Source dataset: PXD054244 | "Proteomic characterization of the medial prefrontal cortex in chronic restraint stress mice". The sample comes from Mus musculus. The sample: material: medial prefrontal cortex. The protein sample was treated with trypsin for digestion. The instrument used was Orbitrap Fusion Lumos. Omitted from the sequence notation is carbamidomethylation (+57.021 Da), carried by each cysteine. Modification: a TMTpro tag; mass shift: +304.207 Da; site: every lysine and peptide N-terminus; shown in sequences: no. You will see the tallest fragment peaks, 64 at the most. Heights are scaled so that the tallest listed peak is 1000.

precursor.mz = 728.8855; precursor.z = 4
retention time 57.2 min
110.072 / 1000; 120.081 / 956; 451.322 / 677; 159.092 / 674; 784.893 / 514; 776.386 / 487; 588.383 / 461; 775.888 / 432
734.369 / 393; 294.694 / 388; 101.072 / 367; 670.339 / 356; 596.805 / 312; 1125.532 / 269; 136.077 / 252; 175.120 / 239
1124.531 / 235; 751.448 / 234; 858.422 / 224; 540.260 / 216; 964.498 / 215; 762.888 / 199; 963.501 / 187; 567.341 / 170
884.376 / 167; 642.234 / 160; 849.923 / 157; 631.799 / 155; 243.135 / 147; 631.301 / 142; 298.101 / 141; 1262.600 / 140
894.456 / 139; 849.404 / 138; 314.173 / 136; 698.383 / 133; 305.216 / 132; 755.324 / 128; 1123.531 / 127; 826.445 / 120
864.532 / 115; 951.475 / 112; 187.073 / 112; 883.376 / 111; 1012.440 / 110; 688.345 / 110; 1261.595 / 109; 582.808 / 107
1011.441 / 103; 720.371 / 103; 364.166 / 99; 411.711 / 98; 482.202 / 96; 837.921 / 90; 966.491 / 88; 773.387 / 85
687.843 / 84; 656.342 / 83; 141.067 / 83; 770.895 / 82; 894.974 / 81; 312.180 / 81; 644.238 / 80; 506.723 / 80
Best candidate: MRDDEQLFQTFWFLYHK, probability 99%
Monoisotopic mass: 2911.4977 Da; Precursor error: +5.2 ppm; Explained intensity: 60%; Cleavages seen: 12 of 16; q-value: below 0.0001
Assigned peaks: y1 (451.322); y2 (588.383); y2^2 (294.694); y3 (751.448); y4 (864.532); b4^2 (411.711); b6^2 (540.260); b7^2 (596.805); b8^2 (670.339); b9^2 (734.369); b10^2 (784.893); b11^2 (858.422); b12^2 (951.475); b10-H2O^2 (775.888); b10-NH3^2 (776.386); immonium Q (101.072); immonium H (110.072); immonium F (120.081); immonium Y (136.077); immonium W (159.092); tag ion (305.216)